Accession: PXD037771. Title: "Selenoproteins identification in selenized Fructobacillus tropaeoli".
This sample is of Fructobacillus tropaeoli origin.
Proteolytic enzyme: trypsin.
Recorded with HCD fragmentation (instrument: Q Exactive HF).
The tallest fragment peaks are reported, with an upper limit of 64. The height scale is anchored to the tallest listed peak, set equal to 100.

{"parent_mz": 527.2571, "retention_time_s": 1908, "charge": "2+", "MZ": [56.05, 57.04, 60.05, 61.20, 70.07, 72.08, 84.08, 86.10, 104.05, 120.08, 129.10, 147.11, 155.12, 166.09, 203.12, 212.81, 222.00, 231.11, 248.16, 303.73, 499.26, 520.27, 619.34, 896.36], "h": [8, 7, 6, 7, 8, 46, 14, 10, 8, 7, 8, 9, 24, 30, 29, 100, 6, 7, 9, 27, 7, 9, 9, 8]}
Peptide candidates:
1. VMGM[Oxidation]VSGQTK - fairly confident, 95%
Calculated monoisotopic mass: 1052.4995 Da
Explained intensity: 38%
Bonds covered: 5 of 9
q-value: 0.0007
Precursor neutral mass: 1052.500 Da
Residues the ladder does not order: V1-M2, G3-M4, S6-Q8
Fragment assignments:
m/z 72.08: V immonium
m/z 203.12: a2
m/z 84.08: K-NH3 immonium
m/z 520.27: y5
m/z 248.16: y2
m/z 619.34: y6
m/z 147.11: y1
m/z 104.05: M immonium
m/z 129.10: y1-H2O
m/z 231.11: b2
m/z 60.05: S immonium